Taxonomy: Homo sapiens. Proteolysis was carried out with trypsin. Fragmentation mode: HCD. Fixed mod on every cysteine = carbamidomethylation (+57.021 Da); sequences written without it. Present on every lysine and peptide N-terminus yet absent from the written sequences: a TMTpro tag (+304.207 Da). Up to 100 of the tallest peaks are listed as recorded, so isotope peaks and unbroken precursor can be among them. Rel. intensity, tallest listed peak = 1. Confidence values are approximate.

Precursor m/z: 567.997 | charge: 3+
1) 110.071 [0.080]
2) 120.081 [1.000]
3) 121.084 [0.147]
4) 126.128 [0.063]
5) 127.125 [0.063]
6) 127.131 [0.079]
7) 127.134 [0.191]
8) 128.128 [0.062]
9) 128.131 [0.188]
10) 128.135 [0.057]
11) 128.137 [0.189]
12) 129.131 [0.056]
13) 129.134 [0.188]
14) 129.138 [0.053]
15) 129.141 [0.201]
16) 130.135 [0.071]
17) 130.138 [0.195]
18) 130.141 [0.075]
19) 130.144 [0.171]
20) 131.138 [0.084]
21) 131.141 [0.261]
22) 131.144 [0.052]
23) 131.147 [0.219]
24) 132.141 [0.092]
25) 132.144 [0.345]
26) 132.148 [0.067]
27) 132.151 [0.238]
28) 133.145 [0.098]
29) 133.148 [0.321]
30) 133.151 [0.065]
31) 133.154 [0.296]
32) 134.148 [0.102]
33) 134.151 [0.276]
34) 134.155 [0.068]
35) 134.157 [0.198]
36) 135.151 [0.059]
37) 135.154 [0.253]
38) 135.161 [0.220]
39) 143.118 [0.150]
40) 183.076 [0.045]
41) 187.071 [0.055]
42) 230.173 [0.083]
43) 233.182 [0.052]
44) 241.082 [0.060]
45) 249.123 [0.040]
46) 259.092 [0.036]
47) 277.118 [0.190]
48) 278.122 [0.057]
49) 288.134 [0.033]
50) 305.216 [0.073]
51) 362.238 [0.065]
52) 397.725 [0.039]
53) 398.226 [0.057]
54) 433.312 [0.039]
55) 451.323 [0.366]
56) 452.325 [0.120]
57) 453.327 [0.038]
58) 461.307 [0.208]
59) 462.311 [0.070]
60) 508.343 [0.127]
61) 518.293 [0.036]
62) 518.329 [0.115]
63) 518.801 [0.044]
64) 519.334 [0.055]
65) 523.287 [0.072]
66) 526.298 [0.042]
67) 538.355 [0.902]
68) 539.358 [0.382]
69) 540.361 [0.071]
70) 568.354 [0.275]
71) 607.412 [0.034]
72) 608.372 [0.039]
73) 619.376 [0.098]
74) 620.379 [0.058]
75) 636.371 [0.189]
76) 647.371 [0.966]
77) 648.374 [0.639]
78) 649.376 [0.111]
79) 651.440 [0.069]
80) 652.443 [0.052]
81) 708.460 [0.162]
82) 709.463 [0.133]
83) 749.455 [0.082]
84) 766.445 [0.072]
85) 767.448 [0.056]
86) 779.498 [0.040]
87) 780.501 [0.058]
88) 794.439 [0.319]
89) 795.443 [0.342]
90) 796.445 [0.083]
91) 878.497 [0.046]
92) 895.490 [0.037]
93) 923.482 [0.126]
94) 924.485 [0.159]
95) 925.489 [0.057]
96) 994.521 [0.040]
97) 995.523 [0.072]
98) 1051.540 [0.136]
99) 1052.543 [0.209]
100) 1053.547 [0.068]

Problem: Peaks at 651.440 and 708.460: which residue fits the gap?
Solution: Measured gap 57.020 versus residue mass 57.021: a match to glycine (G).

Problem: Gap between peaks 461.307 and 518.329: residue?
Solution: The gap amounts to 57.022; the matching residue is glycine (G) at residue mass 57.021.

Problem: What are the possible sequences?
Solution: {"GVGEFEAGISK": "99%"}

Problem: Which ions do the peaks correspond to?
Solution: y1+ = 451.323; y2+ = 538.355; y3+ = 651.440; y4+ = 708.460; y5+ = 779.498; b1+ = 362.238; b2+ = 461.307; b3+ = 518.329; b4+ = 647.371; b5+ = 794.439; b6+ = 923.482; b7+ = 994.521; b8+ = 1051.540; a2+ = 433.312; a4+ = 619.376; a5+ = 766.445; a6+ = 895.490; internal-GE = 187.071; internal-EF-CO = 249.123; internal-EF = 277.118; imm(F) = 120.081; cleaved tag = 305.216; reporter = 126.128; reporter = 127.125; reporter = 127.131; reporter = 127.134; reporter = 128.128; reporter = 128.131; reporter = 128.135; reporter = 128.137; reporter = 129.131; reporter = 129.134; reporter = 129.138; reporter = 129.141; reporter = 130.135; reporter = 130.138; reporter = 130.141; reporter = 130.144; reporter = 131.138; reporter = 131.141; reporter = 131.144; reporter = 131.147; reporter = 132.141; reporter = 132.144; reporter = 132.148; reporter = 132.151; reporter = 133.145; reporter = 133.148; reporter = 133.151; reporter = 133.154; reporter = 134.148; reporter = 134.151; reporter = 134.155; reporter = 134.157; reporter = 135.151; reporter = 135.154; reporter = 135.161; imm(F) iso1 = 121.084; internal-EF iso1 = 278.122; y1+ iso1 = 452.325; y1+ iso2 = 453.327; b2+ iso1 = 462.311; b3+ iso1 = 519.334; y2+ iso1 = 539.358; y2+ iso2 = 540.361; a4+ iso1 = 620.379; b4+ iso1 = 648.374; b4+ iso2 = 649.376; y3+ iso1 = 652.443; y4+ iso1 = 709.463; a5+ iso1 = 767.448

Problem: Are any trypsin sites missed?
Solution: None.

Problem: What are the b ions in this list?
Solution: b1, b2, b3, b4, b5, b6, b7 and b8.